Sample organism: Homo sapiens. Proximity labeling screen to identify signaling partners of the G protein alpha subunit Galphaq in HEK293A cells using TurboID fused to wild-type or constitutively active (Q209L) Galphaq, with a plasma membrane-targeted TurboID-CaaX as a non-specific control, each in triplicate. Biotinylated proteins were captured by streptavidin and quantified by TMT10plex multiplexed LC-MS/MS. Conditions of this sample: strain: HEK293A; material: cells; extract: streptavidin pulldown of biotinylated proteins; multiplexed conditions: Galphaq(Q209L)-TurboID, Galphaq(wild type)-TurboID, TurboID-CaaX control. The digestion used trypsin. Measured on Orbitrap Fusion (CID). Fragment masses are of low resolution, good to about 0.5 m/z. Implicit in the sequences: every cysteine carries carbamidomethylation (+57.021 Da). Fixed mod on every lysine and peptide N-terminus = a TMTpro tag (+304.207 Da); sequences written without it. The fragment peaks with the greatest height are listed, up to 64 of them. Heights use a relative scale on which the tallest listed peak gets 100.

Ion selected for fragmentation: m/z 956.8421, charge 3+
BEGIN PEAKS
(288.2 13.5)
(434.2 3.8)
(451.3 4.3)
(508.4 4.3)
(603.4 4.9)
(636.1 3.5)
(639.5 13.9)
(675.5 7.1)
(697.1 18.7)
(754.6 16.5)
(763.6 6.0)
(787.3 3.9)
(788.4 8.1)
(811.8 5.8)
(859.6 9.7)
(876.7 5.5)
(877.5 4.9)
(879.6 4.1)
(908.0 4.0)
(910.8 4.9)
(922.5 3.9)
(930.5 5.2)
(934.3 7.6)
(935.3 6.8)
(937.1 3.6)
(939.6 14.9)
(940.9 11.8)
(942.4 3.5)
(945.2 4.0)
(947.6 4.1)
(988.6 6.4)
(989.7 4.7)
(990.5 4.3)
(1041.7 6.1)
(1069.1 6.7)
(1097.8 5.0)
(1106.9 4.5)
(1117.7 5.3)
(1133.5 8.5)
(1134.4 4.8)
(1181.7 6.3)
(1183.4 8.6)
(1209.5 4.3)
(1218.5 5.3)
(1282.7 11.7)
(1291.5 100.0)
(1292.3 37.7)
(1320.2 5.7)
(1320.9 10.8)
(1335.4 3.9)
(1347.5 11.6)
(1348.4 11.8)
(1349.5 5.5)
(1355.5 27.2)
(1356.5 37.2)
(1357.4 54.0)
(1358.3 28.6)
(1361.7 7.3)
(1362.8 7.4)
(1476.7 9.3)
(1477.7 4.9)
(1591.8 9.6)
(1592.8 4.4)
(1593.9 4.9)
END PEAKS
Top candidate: EQLLAEEEDDDLKEVTDLR
Assignment confidence: 0.99
Modifications: only the fixed ones | Chemical formula: C110[13C]14H204N26[15N]4O46 | Theoretical neutral mass: 2867.4897 Da | Precursor error: +5.1 ppm | Cleavages seen: 15 of 18 | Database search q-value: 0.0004 | From protein: Leucine-rich repeat and calponin homology domain-containing protein 2 (LRCH2, Q5VUJ6) | Protein positions: 456-474
Peak assignments: 288.2: y2, 434.2: b1, 603.4: y5, 639.5: y8++, 675.5: b3, 697.1: y9++, 754.6: y10++, 788.4: b4, 811.8: y11++, 859.6: b5, 876.7: y12++, 940.9: y13++, 988.6: b6, 989.7: b6 isotope, 1069.1: b13++, 1097.8: y16++, 1117.7: b7, 1133.5: b14++, 1183.4: b15++, 1291.5: b17++, 1347.5: b18++, 1361.7: b9, 1362.8: b9 isotope, 1476.7: b10, 1477.7: b10 isotope, 1591.8: b11, 1592.8: b11 isotope